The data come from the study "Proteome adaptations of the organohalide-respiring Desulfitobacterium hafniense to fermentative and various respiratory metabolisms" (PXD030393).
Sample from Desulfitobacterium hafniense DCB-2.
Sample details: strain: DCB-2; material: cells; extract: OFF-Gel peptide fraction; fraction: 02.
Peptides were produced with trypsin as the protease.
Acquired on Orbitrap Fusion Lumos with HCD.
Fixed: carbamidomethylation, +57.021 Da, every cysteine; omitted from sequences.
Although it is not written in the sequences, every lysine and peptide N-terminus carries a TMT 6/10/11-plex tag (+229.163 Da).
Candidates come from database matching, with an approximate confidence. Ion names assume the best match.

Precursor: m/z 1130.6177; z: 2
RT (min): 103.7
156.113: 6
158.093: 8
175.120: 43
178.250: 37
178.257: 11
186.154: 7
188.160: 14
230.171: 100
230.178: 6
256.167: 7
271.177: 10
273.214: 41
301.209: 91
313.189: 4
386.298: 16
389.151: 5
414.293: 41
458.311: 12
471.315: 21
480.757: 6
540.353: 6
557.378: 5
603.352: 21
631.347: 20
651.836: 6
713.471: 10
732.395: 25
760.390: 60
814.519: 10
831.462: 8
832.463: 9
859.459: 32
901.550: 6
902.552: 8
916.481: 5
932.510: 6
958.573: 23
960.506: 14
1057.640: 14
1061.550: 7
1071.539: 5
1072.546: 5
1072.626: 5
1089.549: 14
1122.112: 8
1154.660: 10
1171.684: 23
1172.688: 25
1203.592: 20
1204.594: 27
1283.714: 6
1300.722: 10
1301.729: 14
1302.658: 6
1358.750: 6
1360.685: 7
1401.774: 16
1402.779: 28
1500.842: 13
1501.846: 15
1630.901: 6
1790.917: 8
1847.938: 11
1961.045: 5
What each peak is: y1 +R = 175.120, y4 +GLL = 458.311, y5 +V = 557.378, y7 +GV = 713.471, y8 +T = 814.519, y9 +S = 901.550, y10 +G = 958.573, y11 +V = 1057.640, y12 +N = 1171.684, y13 +E = 1300.722, y14 +T = 1401.774, y15 +V = 1500.842, b1 +A = 301.209, b2 +L = 414.293, b3 +G = 471.315, b4 +C = 631.347, b5 +E = 760.390, b6 +V = 859.459, b7 +T = 960.506, b8 +E = 1089.549, b9 +N = 1203.592, b10 +V = 1302.658, y1-NH3 = 158.093, y2-NH3 = 271.177, y5-NH3 = 540.353, y12-NH3 = 1154.660, b8-H2O = 1071.539, a1 = 273.214, a2 = 386.298, a4 = 603.352, a5 = 732.395, a6 = 831.462, a7 = 932.510, a8 = 1061.550, precursor-NH3²⁺ = 1122.112, GVV internal = 256.167, GVVG internal = 313.189, CEV internal = 389.151, cleaved tag = 230.171, b8-H2O isotope = 1072.546, y12 isotope = 1172.688, b9 isotope = 1204.594, y13 isotope = 1301.729, y14 isotope = 1402.779, y15 isotope = 1501.846
Candidate: ALGCEVTENVGSTGVVGLLR (prob. 99%)
Modified residues: only the fixed ones
Bonds covered: 16 of 19